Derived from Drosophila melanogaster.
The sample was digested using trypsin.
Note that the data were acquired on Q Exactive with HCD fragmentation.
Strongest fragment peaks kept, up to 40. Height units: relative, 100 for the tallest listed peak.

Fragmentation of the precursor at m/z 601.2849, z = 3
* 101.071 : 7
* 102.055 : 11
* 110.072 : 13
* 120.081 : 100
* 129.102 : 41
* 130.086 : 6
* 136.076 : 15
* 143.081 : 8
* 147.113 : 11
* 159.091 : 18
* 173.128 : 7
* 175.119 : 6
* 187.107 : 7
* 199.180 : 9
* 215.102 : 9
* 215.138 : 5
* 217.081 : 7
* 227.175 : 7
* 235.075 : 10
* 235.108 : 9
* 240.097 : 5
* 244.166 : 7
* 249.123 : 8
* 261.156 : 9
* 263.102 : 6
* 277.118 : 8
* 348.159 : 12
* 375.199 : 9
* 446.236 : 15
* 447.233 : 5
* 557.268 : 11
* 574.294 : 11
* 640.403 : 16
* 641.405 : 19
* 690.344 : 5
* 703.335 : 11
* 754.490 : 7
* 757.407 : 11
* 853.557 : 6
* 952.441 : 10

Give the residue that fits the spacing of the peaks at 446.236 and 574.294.
Delta = 128.058; match: glutamine (Q) (residue mass 128.059).

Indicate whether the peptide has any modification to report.
The answer is no.

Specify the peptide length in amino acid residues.
Peptide length = 15 residues.

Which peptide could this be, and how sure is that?
  IKFEGDFDFEQANNK, high

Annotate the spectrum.
101.07 imm(Q) | 102.06 imm(E) | 120.08 imm(F) | 129.10 y1-H2O | 130.09 y1-NH3 | 147.11 y1 | 261.16 y2 | 375.20 y3 | 446.24 y4 | 557.27 y5-NH3 | 574.29 y5 | 690.34 b6 | 703.34 y6 | 952.44 b8

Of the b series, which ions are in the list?
b6 and b8.

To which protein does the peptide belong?
Trailer hitch, isoform H (tral, M9PF20), residues 405 to 419.